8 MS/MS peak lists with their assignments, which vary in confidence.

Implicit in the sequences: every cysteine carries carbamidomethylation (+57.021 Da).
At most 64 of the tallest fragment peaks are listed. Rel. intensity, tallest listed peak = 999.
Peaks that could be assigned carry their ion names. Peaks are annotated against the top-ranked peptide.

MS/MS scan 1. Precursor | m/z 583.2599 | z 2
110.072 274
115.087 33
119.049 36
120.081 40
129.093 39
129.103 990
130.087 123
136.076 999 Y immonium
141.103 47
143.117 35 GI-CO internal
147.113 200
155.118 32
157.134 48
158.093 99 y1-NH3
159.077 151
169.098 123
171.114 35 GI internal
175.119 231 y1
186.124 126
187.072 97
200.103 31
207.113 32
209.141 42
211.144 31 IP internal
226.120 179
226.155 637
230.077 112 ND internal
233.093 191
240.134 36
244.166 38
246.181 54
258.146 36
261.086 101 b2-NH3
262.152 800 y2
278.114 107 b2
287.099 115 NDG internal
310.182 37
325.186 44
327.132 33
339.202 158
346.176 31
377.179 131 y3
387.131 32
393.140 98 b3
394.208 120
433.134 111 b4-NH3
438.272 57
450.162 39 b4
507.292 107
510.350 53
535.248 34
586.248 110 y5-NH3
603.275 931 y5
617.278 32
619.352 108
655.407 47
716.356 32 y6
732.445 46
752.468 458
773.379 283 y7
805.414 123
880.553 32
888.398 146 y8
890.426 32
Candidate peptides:
1. YNDGIPEDSR | 0.99
Taxon: Neurospora crassa; Measured neutral mass: 1164.505 Da

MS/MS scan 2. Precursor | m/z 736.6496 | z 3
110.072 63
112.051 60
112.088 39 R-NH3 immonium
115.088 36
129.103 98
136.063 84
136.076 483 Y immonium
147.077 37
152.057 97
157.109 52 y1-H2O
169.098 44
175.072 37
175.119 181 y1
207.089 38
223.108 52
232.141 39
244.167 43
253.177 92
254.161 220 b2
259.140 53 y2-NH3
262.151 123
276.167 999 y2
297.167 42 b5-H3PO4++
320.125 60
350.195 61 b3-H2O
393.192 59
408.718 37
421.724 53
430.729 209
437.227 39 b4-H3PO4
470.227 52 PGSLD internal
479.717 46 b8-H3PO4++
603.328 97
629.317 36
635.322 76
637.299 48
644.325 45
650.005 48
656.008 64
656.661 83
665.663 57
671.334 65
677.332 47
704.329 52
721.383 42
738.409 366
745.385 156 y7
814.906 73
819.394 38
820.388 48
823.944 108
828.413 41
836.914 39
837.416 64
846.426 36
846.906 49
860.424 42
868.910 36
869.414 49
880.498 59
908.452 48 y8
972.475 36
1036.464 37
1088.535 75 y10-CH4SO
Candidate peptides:
1. RPNS[+79.9663]RPTS[+79.9663]PM[+15.9949]YPGSLDTR | 0.80
2. RPNS[+79.9663]RPT[+79.9663]SPM[+15.9949]YPGSLDTR | 0.05
These differ only in where the modification sits.
Taxon: Neurospora crassa; Measured neutral mass: 2206.927 Da

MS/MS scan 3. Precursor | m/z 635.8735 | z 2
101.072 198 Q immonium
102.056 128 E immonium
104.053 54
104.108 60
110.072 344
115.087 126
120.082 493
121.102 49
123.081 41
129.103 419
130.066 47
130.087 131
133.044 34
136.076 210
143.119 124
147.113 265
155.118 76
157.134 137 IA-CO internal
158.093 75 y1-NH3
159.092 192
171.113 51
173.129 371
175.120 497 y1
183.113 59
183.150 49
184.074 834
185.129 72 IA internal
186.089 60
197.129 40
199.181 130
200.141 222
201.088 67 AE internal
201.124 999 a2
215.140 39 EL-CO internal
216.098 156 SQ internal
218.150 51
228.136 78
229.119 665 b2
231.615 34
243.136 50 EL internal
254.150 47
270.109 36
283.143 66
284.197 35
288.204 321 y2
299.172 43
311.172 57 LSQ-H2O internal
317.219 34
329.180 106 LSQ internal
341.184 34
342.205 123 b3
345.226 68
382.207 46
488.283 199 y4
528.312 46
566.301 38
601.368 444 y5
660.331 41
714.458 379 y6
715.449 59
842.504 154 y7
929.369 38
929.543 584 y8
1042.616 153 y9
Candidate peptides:
1. DLLSQIIAELR | 0.99
Taxon: Neurospora crassa; Measured neutral mass: 1269.732 Da

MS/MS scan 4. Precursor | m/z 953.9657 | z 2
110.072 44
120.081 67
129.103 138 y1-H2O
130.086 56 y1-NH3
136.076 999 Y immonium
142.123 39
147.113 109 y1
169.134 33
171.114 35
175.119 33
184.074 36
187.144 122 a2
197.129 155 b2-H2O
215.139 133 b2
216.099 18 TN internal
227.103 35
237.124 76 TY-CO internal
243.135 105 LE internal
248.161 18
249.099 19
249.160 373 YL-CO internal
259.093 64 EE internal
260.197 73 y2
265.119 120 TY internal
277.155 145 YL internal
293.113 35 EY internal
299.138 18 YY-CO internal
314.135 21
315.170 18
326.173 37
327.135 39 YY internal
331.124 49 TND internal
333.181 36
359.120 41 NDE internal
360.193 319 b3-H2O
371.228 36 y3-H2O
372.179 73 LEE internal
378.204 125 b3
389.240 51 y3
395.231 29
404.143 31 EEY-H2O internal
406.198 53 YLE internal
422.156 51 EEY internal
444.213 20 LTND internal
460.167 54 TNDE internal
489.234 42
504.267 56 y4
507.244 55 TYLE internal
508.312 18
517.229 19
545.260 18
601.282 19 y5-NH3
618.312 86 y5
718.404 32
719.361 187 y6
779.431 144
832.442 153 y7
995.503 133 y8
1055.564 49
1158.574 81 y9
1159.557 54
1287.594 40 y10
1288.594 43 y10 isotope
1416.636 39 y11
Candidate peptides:
1. ITYLEEYYLTNDEIK | 0.99
Taxon: Neurospora crassa; Measured neutral mass: 1905.917 Da

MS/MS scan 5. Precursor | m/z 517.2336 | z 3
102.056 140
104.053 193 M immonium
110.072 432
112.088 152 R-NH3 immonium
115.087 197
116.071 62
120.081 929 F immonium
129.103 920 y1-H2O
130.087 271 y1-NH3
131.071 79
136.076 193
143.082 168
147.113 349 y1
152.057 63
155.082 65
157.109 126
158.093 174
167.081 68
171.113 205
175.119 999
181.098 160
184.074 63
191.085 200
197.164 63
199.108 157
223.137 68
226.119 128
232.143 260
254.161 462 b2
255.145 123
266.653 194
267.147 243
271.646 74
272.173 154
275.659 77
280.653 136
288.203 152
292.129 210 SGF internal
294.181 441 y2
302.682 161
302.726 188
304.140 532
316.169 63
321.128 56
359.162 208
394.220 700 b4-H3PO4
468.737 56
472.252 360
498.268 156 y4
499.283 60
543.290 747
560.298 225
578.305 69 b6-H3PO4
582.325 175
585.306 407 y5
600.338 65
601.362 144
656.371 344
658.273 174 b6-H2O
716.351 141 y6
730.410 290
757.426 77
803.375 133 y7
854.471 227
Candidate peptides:
1. RPGT[+79.9663]PSASMSGFFK | 0.90
2. RPGTPS[+79.9663]ASMSGFFK | 0.05
These differ only in where the modification sits.
Taxon: Neurospora crassa; Measured neutral mass: 1548.679 Da

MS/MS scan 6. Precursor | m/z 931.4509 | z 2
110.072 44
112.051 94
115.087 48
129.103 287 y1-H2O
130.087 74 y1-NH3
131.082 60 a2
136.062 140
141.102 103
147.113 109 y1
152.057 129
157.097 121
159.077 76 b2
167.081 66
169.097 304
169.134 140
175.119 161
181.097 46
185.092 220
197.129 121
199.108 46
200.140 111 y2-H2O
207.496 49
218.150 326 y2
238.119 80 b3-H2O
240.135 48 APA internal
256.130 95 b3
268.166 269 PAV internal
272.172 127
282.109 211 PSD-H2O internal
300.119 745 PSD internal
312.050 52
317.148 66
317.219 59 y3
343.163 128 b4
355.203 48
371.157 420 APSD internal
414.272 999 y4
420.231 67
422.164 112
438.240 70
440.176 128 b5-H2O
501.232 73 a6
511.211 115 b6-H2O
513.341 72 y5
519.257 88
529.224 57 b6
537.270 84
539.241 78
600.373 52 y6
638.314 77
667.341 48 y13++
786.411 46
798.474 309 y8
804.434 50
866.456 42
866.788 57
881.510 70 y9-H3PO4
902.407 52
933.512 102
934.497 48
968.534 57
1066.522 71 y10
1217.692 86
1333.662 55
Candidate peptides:
1. SAPSDAPAVST[+79.9663]PTSVPVAK | 0.80
2. SAPSDAPAVS[+79.9663]TPTSVPVAK | 0.20
These differ only in where the modification sits.
Taxon: Neurospora crassa; Measured neutral mass: 1860.887 Da

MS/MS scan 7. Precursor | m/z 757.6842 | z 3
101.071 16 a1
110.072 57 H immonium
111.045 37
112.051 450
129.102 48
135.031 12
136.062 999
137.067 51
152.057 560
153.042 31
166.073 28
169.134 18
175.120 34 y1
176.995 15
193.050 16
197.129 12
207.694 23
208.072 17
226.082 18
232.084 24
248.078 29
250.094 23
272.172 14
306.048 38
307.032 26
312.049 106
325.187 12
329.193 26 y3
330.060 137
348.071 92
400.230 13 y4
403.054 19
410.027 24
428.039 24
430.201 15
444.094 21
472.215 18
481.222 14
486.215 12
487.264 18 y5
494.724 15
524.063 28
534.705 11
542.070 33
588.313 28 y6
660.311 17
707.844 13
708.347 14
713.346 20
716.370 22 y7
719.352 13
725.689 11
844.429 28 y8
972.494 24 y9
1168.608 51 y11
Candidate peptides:
1. QGNRSQNHT[+79.9663]PVQQQTSAPGR | 0.70
2. QGNRS[+79.9663]QNHTPVQQQTSAPGR | 0.20
These differ only in where the modification sits.
Taxon: Neurospora crassa; Measured neutral mass: 2270.031 Da

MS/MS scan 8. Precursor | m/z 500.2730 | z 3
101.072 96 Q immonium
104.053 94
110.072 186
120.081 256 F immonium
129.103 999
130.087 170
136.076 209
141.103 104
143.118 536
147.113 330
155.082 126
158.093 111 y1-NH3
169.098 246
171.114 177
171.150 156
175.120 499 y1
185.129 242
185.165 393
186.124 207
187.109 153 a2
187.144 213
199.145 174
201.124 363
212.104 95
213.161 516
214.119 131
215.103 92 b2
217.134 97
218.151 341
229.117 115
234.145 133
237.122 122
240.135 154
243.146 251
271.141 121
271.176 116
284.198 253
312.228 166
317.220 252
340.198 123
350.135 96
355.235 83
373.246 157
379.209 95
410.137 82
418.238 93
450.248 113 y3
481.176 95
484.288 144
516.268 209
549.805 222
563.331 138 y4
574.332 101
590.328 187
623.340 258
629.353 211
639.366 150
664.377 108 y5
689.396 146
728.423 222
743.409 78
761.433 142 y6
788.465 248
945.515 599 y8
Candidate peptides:
1. VDPGGKPSPTLQFR | 0.99
Taxon: Neurospora crassa; Measured neutral mass: 1497.797 Da

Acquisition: Source organism: Neurospora crassa. The enzyme used for digestion was trypsin. Instrument = Q Exactive.